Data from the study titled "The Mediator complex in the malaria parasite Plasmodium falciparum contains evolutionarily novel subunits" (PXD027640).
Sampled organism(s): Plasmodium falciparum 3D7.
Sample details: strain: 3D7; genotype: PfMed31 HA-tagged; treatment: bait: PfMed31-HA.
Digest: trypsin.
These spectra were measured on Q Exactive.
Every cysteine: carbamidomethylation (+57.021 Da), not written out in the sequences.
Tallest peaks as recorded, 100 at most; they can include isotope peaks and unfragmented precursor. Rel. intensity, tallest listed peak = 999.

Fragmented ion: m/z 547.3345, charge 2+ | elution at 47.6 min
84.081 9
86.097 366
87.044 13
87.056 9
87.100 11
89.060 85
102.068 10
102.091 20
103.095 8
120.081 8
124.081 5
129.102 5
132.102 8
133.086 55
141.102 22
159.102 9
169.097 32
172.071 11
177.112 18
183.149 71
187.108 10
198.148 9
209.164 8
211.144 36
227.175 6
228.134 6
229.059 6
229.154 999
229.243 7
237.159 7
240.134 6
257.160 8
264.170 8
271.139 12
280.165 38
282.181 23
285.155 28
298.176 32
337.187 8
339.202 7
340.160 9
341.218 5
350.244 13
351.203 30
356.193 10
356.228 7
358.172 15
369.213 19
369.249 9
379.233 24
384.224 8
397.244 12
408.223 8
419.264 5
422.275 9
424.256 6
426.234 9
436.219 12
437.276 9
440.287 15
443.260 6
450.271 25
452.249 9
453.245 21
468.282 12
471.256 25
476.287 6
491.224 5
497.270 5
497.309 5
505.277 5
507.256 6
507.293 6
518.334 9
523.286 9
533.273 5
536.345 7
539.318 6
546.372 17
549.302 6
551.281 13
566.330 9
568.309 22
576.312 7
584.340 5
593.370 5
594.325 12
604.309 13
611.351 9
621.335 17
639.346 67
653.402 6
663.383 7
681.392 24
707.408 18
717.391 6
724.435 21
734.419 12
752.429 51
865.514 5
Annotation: immonium L/I 86.097 | immonium N 87.056 | immonium L/I iso1 87.100 | y1 132.102 | a2 141.102 | b2 169.097 | GN internal 172.071 | SV internal 187.108 | y2-H2O 211.144 | IL internal 227.175 | NI internal 228.134 | y2 229.154 | b3-H2O 264.170 | VGN internal 271.139 | PLS-H2O internal 280.165 | b3 282.181 | GNI internal 285.155 | PLS internal 298.176 | a4 341.218 | b4-H2O 351.203 | SVGN internal 358.172 | b4 369.213 | VGNI internal 384.224 | PLSV internal 397.244 | a5 440.287 | b5-H2O 450.271 | b5 468.282 | b6-H2O 507.293 | PLSVGN internal 568.309 | a7 611.351 | b7-H2O 621.335 | b7 639.346 | a8 724.435 | b8-H2O 734.419 | b8 752.429 | b9 865.514
Match: APLSVGNILPI
Match probability: 0.99
Other candidates: none
Modifications: none
Precursor error: +0.1 ppm
Protein match: 60S ribosomal protein L2 (PF3D7_0516900, Q8I3T9)
Location: 94-104
Taxon: Plasmodium falciparum
Neutral mass: 1092.654 Da
Termini: one end was not made by the enzyme
Order not shown by the fragments: A1-P2, G6-N7